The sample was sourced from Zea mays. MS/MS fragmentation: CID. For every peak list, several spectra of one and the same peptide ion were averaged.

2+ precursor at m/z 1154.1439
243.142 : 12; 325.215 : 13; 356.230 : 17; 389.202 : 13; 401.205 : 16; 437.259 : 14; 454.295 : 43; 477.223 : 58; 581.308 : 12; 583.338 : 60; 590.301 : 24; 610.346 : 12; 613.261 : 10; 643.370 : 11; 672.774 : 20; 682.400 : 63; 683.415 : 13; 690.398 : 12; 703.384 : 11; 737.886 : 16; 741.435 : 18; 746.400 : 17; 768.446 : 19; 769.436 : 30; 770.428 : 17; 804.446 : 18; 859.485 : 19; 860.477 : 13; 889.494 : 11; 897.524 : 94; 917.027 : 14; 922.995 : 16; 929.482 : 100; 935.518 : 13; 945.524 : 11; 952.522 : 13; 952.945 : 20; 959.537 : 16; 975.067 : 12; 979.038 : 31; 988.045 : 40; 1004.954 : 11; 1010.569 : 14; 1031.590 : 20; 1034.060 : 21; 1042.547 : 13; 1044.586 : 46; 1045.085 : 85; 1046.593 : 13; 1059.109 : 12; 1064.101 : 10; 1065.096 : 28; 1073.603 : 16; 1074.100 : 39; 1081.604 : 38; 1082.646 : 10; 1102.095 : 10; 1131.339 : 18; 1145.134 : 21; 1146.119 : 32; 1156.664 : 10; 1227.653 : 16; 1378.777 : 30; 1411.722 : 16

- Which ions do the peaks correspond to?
  y6+ = 477.22, y7+ = 590.30, y8+ = 703.38, y10+ = 929.48, y11+ = 1042.55, b4+ = 454.30, b5+ = 583.34, b6+ = 682.40, b7+ = 769.44, b8+ = 897.52, b10+ = 1081.60, b13+ = 1378.78, b16++ = 859.49, b18++ = 959.54, b19++ = 988.05, b20++ = 1044.59, b19-H2O++ = 979.04, b21-H2O++ = 1064.10, a7+ = 741.44, p-H2O++ = 1145.13, b6+ isotope = 683.42, b7+ isotope = 770.43, b20++ isotope = 1045.09

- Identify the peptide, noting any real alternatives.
  IQLVEVSKPSPSLPEILSGIGGS (prob. 99%)

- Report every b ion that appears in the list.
  b4, b5, b6, b7, b8, b10, b13, b16, b18, b19 and b20.

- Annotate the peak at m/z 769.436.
  The identity of the m/z 769.436 peak is b7+: the first 7 residues (IQLVEVS), charge 1+.

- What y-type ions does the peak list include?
  y6, y7, y8, y10 and y11.